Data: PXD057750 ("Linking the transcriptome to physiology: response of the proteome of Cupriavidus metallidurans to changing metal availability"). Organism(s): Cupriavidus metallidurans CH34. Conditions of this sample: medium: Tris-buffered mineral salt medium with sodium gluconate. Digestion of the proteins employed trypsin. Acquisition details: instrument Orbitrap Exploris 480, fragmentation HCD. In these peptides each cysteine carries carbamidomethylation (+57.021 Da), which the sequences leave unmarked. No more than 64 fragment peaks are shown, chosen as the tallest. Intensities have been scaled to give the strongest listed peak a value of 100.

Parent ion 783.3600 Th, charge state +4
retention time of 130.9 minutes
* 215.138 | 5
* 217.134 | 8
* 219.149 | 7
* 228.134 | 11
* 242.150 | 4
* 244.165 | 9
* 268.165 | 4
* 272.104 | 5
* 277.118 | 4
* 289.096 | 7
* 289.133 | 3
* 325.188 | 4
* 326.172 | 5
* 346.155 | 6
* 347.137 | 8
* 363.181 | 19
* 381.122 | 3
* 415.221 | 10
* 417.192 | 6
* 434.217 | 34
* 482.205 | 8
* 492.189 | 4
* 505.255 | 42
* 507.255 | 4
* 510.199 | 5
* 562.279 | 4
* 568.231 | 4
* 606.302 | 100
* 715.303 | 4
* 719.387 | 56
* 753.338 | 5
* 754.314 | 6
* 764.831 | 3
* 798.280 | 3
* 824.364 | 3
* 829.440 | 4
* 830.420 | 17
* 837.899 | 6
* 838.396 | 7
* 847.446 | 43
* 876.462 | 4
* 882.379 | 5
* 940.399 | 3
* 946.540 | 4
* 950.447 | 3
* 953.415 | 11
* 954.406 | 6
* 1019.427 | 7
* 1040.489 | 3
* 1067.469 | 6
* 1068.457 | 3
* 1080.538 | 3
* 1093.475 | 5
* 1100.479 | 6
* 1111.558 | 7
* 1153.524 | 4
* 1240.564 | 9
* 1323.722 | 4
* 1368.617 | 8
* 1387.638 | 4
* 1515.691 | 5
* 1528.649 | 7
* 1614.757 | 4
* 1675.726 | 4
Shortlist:
* ASMGYCGASSIAQWHETAEFVQITAAGMR - 90%
Precursor mass error: +0.1 ppm
Explained intensity: 66%
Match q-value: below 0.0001
Source protein: Inosine-5'-monophosphate dehydrogenase (guaB, Q1LND2)
Neutral mass: 3129.411 Da
Residues the ladder does not order: A1-G4, C6-E19, F20-V21, G27-R29
Peak annotations:
* 215.138 | 5 "internal IT"
* 217.134 | 8 "?"
* 219.149 | 7 "?"
* 228.134 | 11 "internal VQ"
* 242.150 | 4 "internal QI"
* 244.165 | 9 "?"
* 268.165 | 4 "?"
* 272.104 | 5 "b3-H2O"
* 277.118 | 4 "internal EF"
* 289.096 | 7 "internal CGA"
* 289.133 | 3 "y2-NH3"
* 325.188 | 4 "?"
* 326.172 | 5 "?"
* 346.155 | 6 "y3-NH3"
* 347.137 | 8 "b4"
* 363.181 | 19 "y3"
* 381.122 | 3 "internal GYC"
* 415.221 | 10 "y8-H2O++"
* 417.192 | 6 "y4-NH3"
* 434.217 | 34 "y4"
* 482.205 | 8 "a5"
* 492.189 | 4 "b5-H2O"
* 505.255 | 42 "y5"
* 507.255 | 4 "?"
* 510.199 | 5 "b5"
* 562.279 | 4 "?"
* 568.231 | 4 "?"
* 606.302 | 100 "y6"
* 715.303 | 4 "?"
* 719.387 | 56 "y7"
* 753.338 | 5 "?"
* 754.314 | 6 "?"
* 764.831 | 3 "?"
* 798.280 | 3 "?"
* 824.364 | 3 "?"
* 829.440 | 4 "y8-H2O"
* 830.420 | 17 "y8-NH3"
* 837.899 | 6 "?"
* 838.396 | 7 "?"
* 847.446 | 43 "y8"
* 876.462 | 4 "?"
* 882.379 | 5 "?"
* 940.399 | 3 "?"
* 946.540 | 4 "?"
* 950.447 | 3 "?"
* 953.415 | 11 "?"
* 954.406 | 6 "?"
* 1019.427 | 7 "b19++"
* 1040.489 | 3 "?"
* 1067.469 | 6 "?"
* 1068.457 | 3 "?"
* 1080.538 | 3 "?"
* 1093.475 | 5 "?"
* 1100.479 | 6 "?"
* 1111.558 | 7 "?"
* 1153.524 | 4 "?"
* 1240.564 | 9 "?"
* 1323.722 | 4 "?"
* 1368.617 | 8 "?"
* 1387.638 | 4 "?"
* 1515.691 | 5 "?"
* 1528.649 | 7 "?"
* 1614.757 | 4 "?"
* 1675.726 | 4 "?"